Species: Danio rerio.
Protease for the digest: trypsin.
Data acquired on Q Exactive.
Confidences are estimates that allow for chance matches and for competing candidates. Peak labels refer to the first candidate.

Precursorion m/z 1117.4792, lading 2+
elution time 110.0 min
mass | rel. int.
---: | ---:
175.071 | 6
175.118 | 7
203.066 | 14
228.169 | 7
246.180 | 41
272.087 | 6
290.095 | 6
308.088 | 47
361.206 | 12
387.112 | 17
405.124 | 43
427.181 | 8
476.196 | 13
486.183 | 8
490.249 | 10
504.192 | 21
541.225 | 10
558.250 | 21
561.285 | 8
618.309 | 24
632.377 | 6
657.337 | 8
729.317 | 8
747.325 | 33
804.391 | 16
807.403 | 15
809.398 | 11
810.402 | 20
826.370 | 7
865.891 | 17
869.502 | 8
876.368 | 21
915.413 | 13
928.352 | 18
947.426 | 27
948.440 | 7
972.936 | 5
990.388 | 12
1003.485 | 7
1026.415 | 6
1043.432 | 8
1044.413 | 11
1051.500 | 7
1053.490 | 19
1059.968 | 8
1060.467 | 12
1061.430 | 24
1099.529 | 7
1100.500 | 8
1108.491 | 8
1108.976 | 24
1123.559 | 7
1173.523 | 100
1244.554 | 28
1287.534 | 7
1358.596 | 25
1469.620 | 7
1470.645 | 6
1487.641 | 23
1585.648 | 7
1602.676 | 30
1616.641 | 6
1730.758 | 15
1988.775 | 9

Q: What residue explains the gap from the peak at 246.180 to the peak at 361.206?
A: They sit 115.026 apart, and that matches aspartate (D) (residue mass 115.027).

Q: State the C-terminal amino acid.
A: The residue is lysine (K).

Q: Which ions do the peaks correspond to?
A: [(175.071, "a2"), (203.066, "b2"), (228.169, "y2-H2O"), (246.180, "y2"), (272.087, "b3-H2O"), (290.095, "b3"), (361.206, "y3"), (387.112, "b4-H2O"), (405.124, "b4"), (427.181, "internal PEAE"), (476.196, "a5"), (486.183, "b5-H2O"), (490.249, "y4"), (504.192, "b5"), (561.285, "y5"), (618.309, "y6"), (729.317, "b7-H2O"), (747.325, "b7"), (865.891, "y16²⁺"), (876.368, "b8"), (915.413, "y17²⁺"), (947.426, "y9"), (972.936, "y18²⁺"), (990.388, "b9"), (1043.432, "b10-H2O"), (1044.413, "b20²⁺"), (1059.968, "y20²⁺"), (1060.467, "y20²⁺ isotope"), (1061.430, "b10"), (1108.491, "prec-H2O²⁺"), (1108.976, "prec-NH3²⁺"), (1173.523, "y11"), (1244.554, "y12"), (1287.534, "b12"), (1358.596, "b13"), (1469.620, "b14-H2O"), (1470.645, "y14-NH3"), (1487.641, "b14"), (1585.648, "y15-NH3"), (1602.676, "y15"), (1616.641, "b15"), (1730.758, "y16"), (1988.775, "b19")]

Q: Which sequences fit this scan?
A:
1) DSSDVKDENAPEAEEGAEDVK	very strong

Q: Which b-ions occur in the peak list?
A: b2, b3, b4, b5, b7, b8, b9, b10, b12, b13, b14, b15, b19 and b20.